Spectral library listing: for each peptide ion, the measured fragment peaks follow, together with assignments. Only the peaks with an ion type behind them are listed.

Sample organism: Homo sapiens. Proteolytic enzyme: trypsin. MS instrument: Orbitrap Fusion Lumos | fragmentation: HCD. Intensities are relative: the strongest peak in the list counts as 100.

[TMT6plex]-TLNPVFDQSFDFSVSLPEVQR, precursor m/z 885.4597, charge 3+
120.080	45	imm(F)
175.119	14	y1
199.107	5	PE-CO internal
207.112	7	SF-CO internal
227.103	7	PE internal
230.170	26	tag ion
235.107	13	SF internal
244.092	9	DQ internal
263.103	11	FD internal
286.149	5	y2-NH3
303.177	6	y2
326.172	7	PEV internal
331.219	6	b1
332.124	5	SFD-H2O internal
350.135	8	SFD internal
391.163	6	FDQ internal
402.246	13	y3
444.301	13	b2
478.195	6	FDQS internal
530.347	6	a3
558.345	100	b3
611.317	13	y5-NH3
628.342	76	y5
638.371	6	b4-NH3
655.397	11	b4
726.472	13	a5
741.425	18	y6
754.465	73	b5
828.457	56	y7
901.533	35	b6
927.523	21	y8
1014.558	27	y9
1016.560	27	b7
1144.618	12	b8
1161.621	18	y10
1213.632	5	b9-H2O
1231.644	8	b9
1276.645	11	y11
1493.745	6	b11
Est. probability: 0.99

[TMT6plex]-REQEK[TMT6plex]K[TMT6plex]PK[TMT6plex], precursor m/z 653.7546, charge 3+
230.170	38	tag ion
376.273	4	y1
386.271	6	b1
473.327	13	y2
565.337	5	b5 2+
594.428	9	y4 2+
647.750	10	precursor-H2O 3+
648.080	100	precursor-NH3 3+
722.976	4	y6 2+
743.969	8	b6 2+
772.413	8	b4
787.500	10	y7 2+
Est. probability: 0.99

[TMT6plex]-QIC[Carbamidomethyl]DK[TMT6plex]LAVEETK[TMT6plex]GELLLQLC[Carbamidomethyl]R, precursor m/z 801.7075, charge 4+
133.043	9	imm(C(cam))
175.118	35	y1
230.170	100	tag ion
318.124	13	y2-NH3
358.229	27	b1
471.313	15	b2
552.321	28	b5 2+
608.859	28	b6 2+
644.378	41	b7 2+
689.377	15	y5
693.910	26	b8 2+
746.372	53	b4
758.436	23	b9 2+
763.762	39	b14 3+
780.455	45	y11 2+
820.152	87	y17 3+
822.953	21	b10 2+
839.151	53	b16 3+
844.983	25	y12 2+
858.479	28	y18 3+
876.858	18	b17 3+
909.517	22	y13 2+
911.839	16	y19 3+
915.546	23	y7
919.524	35	b18 3+
949.529	42	y20 3+
959.040	19	y14 2+
994.563	32	y15 2+
1010.561	18	b20 3+
1101.618	18	y9
Est. probability: 0.99